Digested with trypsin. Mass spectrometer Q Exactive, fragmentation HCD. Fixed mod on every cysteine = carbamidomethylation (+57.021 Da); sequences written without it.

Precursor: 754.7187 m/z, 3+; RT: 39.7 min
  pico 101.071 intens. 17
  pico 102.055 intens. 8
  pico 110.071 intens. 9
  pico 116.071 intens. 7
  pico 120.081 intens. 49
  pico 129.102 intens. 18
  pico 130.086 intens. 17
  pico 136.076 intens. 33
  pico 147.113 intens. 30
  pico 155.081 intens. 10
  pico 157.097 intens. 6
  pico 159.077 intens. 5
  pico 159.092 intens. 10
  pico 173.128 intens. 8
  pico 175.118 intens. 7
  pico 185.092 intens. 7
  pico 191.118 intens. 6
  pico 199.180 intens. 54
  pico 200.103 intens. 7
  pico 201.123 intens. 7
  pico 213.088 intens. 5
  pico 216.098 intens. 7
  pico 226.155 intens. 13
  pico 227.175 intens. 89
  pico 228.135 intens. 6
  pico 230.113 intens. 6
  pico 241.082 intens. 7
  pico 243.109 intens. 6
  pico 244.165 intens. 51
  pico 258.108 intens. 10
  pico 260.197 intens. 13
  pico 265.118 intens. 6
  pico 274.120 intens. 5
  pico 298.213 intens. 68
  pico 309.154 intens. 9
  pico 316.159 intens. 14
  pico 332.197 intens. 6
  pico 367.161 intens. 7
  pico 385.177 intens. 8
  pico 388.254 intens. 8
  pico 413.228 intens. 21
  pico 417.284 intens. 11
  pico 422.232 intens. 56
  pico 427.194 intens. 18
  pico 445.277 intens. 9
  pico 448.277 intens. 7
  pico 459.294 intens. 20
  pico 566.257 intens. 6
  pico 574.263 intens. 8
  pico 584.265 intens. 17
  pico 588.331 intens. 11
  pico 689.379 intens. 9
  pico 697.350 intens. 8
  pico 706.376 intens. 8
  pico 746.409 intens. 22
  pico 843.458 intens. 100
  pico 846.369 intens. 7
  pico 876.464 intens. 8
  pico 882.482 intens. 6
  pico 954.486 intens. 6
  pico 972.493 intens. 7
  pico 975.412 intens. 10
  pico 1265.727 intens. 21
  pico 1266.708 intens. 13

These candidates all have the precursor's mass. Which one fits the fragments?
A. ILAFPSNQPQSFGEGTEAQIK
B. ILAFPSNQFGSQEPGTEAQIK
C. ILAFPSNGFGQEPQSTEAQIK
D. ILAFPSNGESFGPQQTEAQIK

B (ILAFPSNQFGSQEPGTEAQIK).

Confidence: 0.99
Identified fragments: 147.113: y1; 260.197: y2; 388.254: y3; 459.294: y4; 588.331: y5; 689.379: y6; 746.409: y7; 843.458: y8; 422.232: y8^2; 972.493: y9; 227.175: b2; 298.213: b3; 445.277: b4; 129.102: y1-18; 130.086: y1-17; 413.228: y8-18^2; 954.486: y9-18; 199.180: a2; 417.284: a4; 155.081: internal PG; 157.097: internal PS-28; 159.077: internal GT; 185.092: internal PS; 200.103: internal AQ; 216.098: internal SQ; 230.113: internal QE-28; 243.109: internal NQ; 258.108: internal QE; 332.197: internal LAF; 427.194: internal PSNQ; 574.263: internal PSNQF; 584.265: internal PGTEAQ; 101.071: imm. Q; 102.055: imm. E; 120.081: imm. F